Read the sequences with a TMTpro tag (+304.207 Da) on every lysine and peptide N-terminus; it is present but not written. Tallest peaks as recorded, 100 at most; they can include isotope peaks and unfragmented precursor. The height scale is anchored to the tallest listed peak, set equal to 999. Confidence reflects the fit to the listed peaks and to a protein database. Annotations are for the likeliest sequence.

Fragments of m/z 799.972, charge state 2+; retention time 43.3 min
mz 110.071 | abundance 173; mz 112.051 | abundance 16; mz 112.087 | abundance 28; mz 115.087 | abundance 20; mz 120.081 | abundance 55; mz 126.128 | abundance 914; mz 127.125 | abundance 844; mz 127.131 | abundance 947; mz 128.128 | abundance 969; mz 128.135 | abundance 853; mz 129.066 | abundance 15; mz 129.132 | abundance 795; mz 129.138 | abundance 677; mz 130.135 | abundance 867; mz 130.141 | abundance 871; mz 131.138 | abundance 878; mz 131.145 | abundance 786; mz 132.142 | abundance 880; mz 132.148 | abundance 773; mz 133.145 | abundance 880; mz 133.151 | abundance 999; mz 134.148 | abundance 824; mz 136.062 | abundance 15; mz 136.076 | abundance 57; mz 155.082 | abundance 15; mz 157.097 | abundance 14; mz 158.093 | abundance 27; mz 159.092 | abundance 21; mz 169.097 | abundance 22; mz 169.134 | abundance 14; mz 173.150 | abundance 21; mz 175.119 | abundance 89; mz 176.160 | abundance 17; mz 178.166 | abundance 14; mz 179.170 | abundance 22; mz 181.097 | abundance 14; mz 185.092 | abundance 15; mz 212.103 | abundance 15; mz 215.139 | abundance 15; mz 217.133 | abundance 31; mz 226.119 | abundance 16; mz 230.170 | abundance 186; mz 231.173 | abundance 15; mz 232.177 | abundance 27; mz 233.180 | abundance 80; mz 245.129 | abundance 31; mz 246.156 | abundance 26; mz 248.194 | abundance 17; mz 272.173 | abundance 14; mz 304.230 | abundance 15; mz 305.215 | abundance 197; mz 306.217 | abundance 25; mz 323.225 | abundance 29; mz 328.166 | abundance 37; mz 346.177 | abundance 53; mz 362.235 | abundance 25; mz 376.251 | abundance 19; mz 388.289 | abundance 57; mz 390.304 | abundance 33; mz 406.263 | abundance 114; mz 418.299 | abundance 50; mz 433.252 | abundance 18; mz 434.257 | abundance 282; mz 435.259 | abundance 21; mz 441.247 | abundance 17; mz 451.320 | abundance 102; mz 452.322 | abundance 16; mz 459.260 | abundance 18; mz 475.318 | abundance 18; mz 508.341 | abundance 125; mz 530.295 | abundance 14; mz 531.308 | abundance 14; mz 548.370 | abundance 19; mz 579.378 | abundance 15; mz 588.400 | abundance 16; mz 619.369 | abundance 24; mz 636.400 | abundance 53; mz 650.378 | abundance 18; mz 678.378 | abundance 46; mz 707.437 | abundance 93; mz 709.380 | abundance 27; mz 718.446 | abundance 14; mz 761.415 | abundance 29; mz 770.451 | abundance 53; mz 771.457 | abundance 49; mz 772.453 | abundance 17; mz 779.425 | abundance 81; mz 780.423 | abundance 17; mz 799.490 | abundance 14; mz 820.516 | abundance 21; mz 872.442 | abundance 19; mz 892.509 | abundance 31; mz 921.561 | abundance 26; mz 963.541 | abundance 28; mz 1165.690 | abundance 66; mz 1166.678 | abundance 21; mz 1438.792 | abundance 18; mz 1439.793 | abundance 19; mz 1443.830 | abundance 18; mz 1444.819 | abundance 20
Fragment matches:
mz,ion
451.320,y1 +K
508.341,y2 +G
636.400,y3 +Q
707.437,y4 +A
820.516,y5 +I
921.561,y6 +T
1165.690,y8 +PF
434.257,b1 +E
531.308,b2 +P
678.378,b3 +F
779.425,b4 +T
892.509,b5 +I
963.541,b6 +A
619.369,y3-NH3
761.415,b4-H2O
406.263,a1
650.378,a3
328.166,internal-PFT-H2O
346.177,internal-PFT
459.260,internal-PFTI
530.295,internal-PFTIA
120.081,immonium F
305.215,intact tag
126.128,tag reporter
127.125,tag reporter
127.131,tag reporter
128.128,tag reporter
128.135,tag reporter
129.132,tag reporter
129.138,tag reporter
130.135,tag reporter
130.141,tag reporter
131.138,tag reporter
131.145,tag reporter
132.142,tag reporter
132.148,tag reporter
133.145,tag reporter
133.151,tag reporter
134.148,tag reporter
306.217,intact tag isotope
435.259,b1 isotope
452.322,y1 isotope
780.423,b4 isotope
Call: EPFTIAQGK - 0.99
Molecular formula: C61[13C]14H121N13[15N]4O20
Calculated mass: 1597.9325 Da
Organism: Homo sapiens
Order not shown by the fragments: none

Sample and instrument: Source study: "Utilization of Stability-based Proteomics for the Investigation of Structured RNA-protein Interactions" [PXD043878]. The origin of the sample is Homo sapiens. Conditions of this sample: strain: LNCaP; material: nuclear lysate. Digestion: trypsin. Fragmentation by HCD; spectra measured on Orbitrap Exploris 480.